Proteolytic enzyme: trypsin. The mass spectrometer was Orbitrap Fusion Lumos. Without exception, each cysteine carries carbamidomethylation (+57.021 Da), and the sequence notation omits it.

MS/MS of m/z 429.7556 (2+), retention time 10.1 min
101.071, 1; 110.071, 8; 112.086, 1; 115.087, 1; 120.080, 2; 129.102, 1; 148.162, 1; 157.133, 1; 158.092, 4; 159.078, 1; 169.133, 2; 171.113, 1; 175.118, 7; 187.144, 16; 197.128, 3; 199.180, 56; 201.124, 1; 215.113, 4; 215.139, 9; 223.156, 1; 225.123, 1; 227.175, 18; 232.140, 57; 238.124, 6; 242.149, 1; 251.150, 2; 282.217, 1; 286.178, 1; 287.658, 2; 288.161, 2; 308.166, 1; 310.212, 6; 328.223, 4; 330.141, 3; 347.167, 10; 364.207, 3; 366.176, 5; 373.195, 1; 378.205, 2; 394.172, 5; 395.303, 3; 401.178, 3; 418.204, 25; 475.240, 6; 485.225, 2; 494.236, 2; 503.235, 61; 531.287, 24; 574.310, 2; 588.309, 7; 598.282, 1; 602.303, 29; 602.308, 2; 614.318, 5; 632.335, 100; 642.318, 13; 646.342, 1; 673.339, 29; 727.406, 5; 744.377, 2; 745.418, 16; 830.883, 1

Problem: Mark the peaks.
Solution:
m/z 175.118: y1
m/z 418.204: y3
m/z 531.287: y4
m/z 632.335: y5
m/z 745.418: y6
m/z 227.175: b2
m/z 328.223: b3
m/z 158.092: y1-NH3
m/z 401.178: y3-NH3
m/z 614.318: y5-H2O
m/z 727.406: y6-H2O
m/z 364.207: y6-H2O++
m/z 310.212: b3-H2O
m/z 199.180: a2
m/z 187.144: int LT-CO
m/z 197.128: int LT-H2O
m/z 215.139: int LT
m/z 112.086: immonium R-NH3

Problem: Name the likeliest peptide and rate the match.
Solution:
* ILTLENR, high

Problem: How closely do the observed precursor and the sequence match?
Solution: Error -0.5 ppm vs. calculated m/z 429.7558.